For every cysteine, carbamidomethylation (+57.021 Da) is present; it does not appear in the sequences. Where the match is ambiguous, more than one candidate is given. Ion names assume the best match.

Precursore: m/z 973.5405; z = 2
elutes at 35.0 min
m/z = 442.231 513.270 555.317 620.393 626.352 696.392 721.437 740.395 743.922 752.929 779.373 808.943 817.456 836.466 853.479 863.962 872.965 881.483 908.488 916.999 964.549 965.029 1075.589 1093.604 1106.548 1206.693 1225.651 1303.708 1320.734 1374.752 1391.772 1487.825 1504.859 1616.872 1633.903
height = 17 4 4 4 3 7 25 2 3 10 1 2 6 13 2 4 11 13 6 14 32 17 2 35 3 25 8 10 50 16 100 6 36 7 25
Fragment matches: y5+ at 620.393, y6+ +T at 721.437, y7+ +D at 836.466, y8+ +K at 964.549, y9+ +E at 1093.604, y10+ +L at 1206.693, y11+ +N at 1320.734, y12+ +A at 1391.772, y12++ at 696.392, y13+ +I at 1504.859, y13++ at 752.929, y14+ +E at 1633.903, y14++ at 817.456, y15++ +Q at 881.483, y16++ +A at 916.999, b4+ at 442.231, b5+ +I at 555.317, b6+ +A at 626.352, b7+ +N at 740.395, b8+ +L at 853.479, b11+ +EKD at 1225.651, y9-H2O+ at 1075.589, y11-NH3+ at 1303.708, y12-NH3+ at 1374.752, y13-NH3+ at 1487.825, y13-H2O++ at 743.922, y14-NH3+ at 1616.872, y14-NH3++ at 808.943, y15-NH3++ at 872.965, y16-NH3++ at 908.488, prec-NH3++ at 965.029
Best candidate: IAQEIANLEKDTGFKLR
Estimated probability: 0.99
Modified residues: none
Formula: C86H144N24O27
Calculated monoisotopic mass: 1945.0633 Da
Error: +1.6 ppm
Share of listed intensity explained: 98%
Cleavages seen: 12 of 16
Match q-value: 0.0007
Measured neutral mass: 1945.066 Da
Stretches of unproven order: G13-R17

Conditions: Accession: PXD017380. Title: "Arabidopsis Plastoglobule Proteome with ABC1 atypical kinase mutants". The sample derives from Arabidopsis thaliana. Sample details: strain: Col-0; time: 2.5 weeks growth; medium: soil, 16 hour photoperiod. Proteins were subjected to digestion with trypsin. Source instrument: Q Exactive.